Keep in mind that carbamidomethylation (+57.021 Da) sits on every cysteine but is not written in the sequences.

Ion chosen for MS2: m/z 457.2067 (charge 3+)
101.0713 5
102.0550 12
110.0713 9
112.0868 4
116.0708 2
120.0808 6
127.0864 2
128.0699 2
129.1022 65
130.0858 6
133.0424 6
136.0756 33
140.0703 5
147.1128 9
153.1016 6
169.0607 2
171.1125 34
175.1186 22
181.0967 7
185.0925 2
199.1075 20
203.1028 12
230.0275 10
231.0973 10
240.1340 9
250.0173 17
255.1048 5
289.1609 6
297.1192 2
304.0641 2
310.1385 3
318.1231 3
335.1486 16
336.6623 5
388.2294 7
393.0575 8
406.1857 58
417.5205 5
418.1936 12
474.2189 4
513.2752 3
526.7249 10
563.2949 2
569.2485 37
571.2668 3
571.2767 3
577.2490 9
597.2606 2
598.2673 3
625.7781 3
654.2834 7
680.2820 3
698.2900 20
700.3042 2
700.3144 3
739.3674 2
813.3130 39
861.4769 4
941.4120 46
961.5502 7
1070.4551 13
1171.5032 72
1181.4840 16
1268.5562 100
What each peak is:
- imm E, 102.0550
- imm R-NH3, 112.0868
- imm C(cam), 133.0424
- imm Y, 136.0756
- a2, 171.1125
- y1, 175.1186
- b2-H2O, 181.0967
- b2, 199.1075
- int. TE-CO, 203.1028
- int. TE, 231.0973
- y2-NH3, 318.1231
- y2, 335.1486
- b6++, 336.6623
- y3, 406.1857
- int. TEKD, 474.2189
- y8-H2O++, 526.7249
- y4, 569.2485
- int. PTEKD, 571.2668
- y9-H2O++, 577.2490
- y10-H2O++, 625.7781
- y5-H2O, 680.2820
- y5, 698.2900
- int. PTEKDE, 700.3144
- y6, 813.3130
- y7, 941.4120
- y8, 1070.4551
- y9, 1171.5032
- y10, 1268.5562
Likeliest peptide: TPTEKDEYACR
Match probability: 0.99
PTMs: only the fixed ones | Molecular formula: C56H88N16O22S | Calculated monoisotopic mass: 1368.5980 Da | Mass error: +0.2 ppm | Bond coverage: 10 of 10 | Protein match: Beta-2-microglobulin (B2M, P61769) | Protein positions: 91-101 | Specificity: one end was not made by the enzyme

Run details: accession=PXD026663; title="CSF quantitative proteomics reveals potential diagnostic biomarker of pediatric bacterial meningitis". The biological material was derived from Homo sapiens. Label-free proteomics of cerebrospinal fluid from children with bacterial meningitis, viral meningitis and non-infected hospital controls. The aim is to find proteins that distinguish bacterial meningitis from the other groups as diagnostic biomarkers. Experimental condition: material: cerebrospinal fluid. The enzyme used for digestion was trypsin. Acquisition instrument: Q Exactive. Where isotope peaks gave a fragment's charge, it was converted to its singly charged m/z.